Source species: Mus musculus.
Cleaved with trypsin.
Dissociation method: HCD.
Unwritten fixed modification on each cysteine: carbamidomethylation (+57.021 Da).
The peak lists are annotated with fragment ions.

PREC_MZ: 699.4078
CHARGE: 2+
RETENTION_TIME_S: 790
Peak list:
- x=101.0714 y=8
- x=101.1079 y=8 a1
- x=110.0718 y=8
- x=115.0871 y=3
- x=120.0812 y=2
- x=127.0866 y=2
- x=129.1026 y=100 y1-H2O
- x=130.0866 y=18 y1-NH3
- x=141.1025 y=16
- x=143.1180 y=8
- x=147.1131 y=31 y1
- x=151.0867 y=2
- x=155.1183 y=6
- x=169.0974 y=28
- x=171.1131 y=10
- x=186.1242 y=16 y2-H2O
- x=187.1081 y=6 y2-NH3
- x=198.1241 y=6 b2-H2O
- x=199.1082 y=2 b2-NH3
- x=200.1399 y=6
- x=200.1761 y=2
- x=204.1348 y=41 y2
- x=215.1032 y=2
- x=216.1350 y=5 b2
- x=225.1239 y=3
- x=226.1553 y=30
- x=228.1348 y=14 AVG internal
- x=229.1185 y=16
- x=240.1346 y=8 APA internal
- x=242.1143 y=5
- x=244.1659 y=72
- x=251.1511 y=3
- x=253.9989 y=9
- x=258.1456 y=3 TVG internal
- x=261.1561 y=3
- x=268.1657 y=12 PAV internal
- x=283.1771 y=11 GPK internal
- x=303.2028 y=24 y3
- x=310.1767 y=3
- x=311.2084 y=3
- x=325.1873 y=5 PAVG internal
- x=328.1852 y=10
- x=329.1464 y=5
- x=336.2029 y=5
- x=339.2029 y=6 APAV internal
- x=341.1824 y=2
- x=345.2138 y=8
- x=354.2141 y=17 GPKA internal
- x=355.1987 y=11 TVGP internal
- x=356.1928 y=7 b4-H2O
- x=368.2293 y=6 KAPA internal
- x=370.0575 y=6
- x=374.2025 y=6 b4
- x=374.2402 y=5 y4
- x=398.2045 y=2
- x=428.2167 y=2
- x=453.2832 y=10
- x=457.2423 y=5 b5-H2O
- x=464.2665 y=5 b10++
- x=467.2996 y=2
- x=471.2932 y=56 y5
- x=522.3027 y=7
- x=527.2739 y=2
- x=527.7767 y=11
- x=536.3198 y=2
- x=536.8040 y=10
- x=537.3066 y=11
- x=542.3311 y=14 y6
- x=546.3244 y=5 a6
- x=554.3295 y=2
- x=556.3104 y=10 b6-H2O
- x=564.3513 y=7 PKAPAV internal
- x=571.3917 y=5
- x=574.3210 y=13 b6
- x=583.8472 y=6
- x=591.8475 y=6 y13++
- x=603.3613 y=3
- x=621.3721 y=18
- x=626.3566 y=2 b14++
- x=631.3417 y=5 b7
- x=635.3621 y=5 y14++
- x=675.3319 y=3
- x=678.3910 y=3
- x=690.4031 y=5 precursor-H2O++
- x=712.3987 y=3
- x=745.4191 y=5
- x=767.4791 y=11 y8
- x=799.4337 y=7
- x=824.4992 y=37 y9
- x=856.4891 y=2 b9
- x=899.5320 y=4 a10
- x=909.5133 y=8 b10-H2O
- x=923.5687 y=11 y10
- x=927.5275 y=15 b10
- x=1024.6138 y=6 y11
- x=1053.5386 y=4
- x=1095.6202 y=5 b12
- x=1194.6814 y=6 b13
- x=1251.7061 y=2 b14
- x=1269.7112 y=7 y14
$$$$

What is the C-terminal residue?
Lysine, i.e. K.

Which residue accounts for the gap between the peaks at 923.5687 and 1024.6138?
They sit 101.0451 apart, and that matches threonine (T) (residue mass 101.0477).

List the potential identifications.
KSSATVGPKAPAVGK, probability 99%

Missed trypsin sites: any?
Missed cleavage count: 2; located after K1 and K9.